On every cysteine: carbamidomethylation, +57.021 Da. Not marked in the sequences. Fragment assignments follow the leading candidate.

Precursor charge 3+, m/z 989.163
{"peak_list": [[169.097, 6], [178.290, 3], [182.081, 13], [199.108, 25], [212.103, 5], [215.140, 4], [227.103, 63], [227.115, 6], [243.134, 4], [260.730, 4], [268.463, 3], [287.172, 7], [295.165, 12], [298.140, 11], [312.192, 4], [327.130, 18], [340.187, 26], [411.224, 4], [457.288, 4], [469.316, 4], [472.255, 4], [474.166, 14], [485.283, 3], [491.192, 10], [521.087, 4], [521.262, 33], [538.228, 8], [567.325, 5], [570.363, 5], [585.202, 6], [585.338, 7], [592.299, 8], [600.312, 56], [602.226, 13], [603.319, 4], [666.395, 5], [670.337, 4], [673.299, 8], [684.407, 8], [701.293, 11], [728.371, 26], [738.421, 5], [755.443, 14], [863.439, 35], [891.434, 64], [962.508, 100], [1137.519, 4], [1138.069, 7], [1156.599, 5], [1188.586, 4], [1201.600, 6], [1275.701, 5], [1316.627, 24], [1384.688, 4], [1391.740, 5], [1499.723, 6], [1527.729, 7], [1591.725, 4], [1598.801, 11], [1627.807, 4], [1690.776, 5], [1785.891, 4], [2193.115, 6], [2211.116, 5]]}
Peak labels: 182.08: y1, 295.17: y2, 521.26: y4, 592.30: y5, 1275.70: y12, 485.28: b5, 600.31: b6, 728.37: b8, 891.43: b9, 1201.60: b12, 1316.63: b13, 1591.73: b15, 1690.78: b16, 1138.07: b22(2+), 227.12: b2-NH3, 1527.73: b15-CH4SO, 2211.12: b22-CH4SO, 457.29: a5, 863.44: a9, 287.17: int TGK, 298.14: int APE, 327.13: int PND, 340.19: int PEL, 411.22: int APEL, 474.17: int PNDM[+15.9949], 602.23: int PNDM[+15.9949]Q, 701.29: int PNDM[+15.9949]QV
Best match: SRAAVDAGYVPNDM[+15.9949]QVGQTGKIVAPELY
Probability correct: 90%
Cleavages seen: 13 of 27
Organism: Caenorhabditis elegans
Observed mass: 2964.467 Da
Order not shown by the fragments: S1-V5, A7-G8, V10-N12, M14-Q15, G17-I22, P25-E26

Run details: The sample is from Caenorhabditis elegans. Conditions of this sample: strain: syp-4::ha(ie29); gfp::cosa-1(meIs8); genotype: HA-tagged SYP-4, GFP-tagged COSA-1; material: meiotic nuclei from germline; time: young adult (48 hours after L1); medium: peptone-enriched nematode growth medium with E. coli OP50; treatment: bait: anti-HA antibody (SYP-4::HA); extract: anti-HA immunoprecipitation, in-gel digestion. Peptides were produced with chymotrypsin as the protease.